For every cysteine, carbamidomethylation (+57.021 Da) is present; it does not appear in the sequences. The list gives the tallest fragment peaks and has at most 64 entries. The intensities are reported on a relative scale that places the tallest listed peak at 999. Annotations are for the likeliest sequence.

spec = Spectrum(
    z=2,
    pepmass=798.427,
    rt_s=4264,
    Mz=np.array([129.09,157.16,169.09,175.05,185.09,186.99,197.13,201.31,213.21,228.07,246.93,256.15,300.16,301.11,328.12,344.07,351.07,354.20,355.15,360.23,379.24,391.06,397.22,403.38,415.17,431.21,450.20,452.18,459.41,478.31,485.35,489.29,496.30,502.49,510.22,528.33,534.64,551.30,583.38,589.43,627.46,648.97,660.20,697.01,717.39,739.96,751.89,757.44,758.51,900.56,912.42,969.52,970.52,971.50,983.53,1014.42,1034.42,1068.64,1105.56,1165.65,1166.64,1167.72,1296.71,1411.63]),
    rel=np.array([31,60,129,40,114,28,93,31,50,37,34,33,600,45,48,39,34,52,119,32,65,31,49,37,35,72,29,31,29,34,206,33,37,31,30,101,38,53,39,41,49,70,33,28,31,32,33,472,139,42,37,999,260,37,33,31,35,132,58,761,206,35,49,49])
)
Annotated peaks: 175.05 -> y1 | 185.09 -> b2 | 300.16 -> b3 | 379.24 -> y7 2+ | 431.21 -> b4 | 485.35 -> y4-NH3 or y9 2+ | 510.22 -> b5-H2O | 528.33 -> b5 | 583.38 -> y11 2+ | 589.43 -> y5 | 627.46 -> b6 | 648.97 -> y12 2+ | 757.44 -> y7 | 758.51 -> y7 isotope | 969.52 -> y9 | 970.52 -> y9 isotope | 1068.64 -> y10 | 1165.65 -> y11 | 1166.64 -> y11 isotope | 1296.71 -> y12 | 1411.63 -> y13
Sequence: ALDMPVPDPASITLR, probability 99%
Modified residues: none | Elemental formula: C70H118N18O22S | Calculated mass: 1594.8389 Da | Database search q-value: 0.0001 | Order not shown by the fragments: A1-L2, P7-D8, P9-A10, S11-L14

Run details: Proteins were digested with trypsin. Spectra were recorded on Orbitrap Fusion using HCD fragmentation. Expect fragment mass errors of up to 0.5 m/z.